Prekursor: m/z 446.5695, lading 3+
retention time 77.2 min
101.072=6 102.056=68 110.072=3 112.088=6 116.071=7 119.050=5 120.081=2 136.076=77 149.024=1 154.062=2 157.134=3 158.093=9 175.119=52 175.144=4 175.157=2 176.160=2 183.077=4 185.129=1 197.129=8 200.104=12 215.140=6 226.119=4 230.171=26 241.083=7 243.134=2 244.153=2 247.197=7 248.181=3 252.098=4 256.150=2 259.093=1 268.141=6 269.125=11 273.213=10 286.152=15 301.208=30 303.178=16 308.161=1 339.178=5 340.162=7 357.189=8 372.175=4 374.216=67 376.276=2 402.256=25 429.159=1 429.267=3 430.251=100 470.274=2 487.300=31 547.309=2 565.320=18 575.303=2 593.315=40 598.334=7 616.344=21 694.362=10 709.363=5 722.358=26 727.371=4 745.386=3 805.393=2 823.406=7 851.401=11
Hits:
  [+229.1629]-AQ[+0.9840]YEEIAQR: 99%
Formula: C55[13C]4H93N14[15N]O20
Precursor error: +3.0 ppm
Share of listed intensity explained: 88%
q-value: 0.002
Peak annotations:
101.072=6[imm. Q] 102.056=68[imm. E] 110.072=3[none] 112.088=6[imm. R-NH3] 116.071=7[none] 119.050=5[none] 120.081=2[none] 136.076=77[imm. Y] 149.024=1[none] 154.062=2[none] 157.134=3[int IA-CO] 158.093=9[y1-NH3] 175.119=52[y1] 175.144=4[none] 175.157=2[none] 176.160=2[none] 183.077=4[none] 185.129=1[int IA] 197.129=8[none] 200.104=12[int AQ] 215.140=6[int EI-CO] 226.119=4[none] 230.171=26[whole tag] 241.083=7[int EE-H2O] 243.134=2[int EI] 244.153=2[y4(2+)] 247.197=7[none] 248.181=3[none] 252.098=4[none] 256.150=2[none] 259.093=1[int EE] 268.141=6[none] 269.125=11[none] 273.213=10[a1] 286.152=15[y2-NH3] 301.208=30[b1] 303.178=16[y2] 308.161=1[none] 339.178=5[none] 340.162=7[none] 357.189=8[y3-NH3] 372.175=4[int EEI] 374.216=67[y3] 376.276=2[none] 402.256=25[a2] 429.159=1[none] 429.267=3[none] 430.251=100[b2] 470.274=2[y4-NH3] 487.300=31[y4] 547.309=2[none] 565.320=18[a3] 575.303=2[b3-H2O] 593.315=40[b3] 598.334=7[y5-H2O] 616.344=21[y5] 694.362=10[a4] 709.363=5[none] 722.358=26[b4] 727.371=4[y6-H2O] 745.386=3[y6] 805.393=2[none] 823.406=7[a5] 851.401=11[b5]

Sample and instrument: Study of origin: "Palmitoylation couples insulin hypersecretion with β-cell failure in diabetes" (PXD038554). Origin (species): Mus musculus. Sample details: material: pancreatic islets; extract: acyl-RAC palmitoylated protein enrichment. Enzymatic digestion was performed using trypsin. Instrument for these spectra: Q Exactive HF.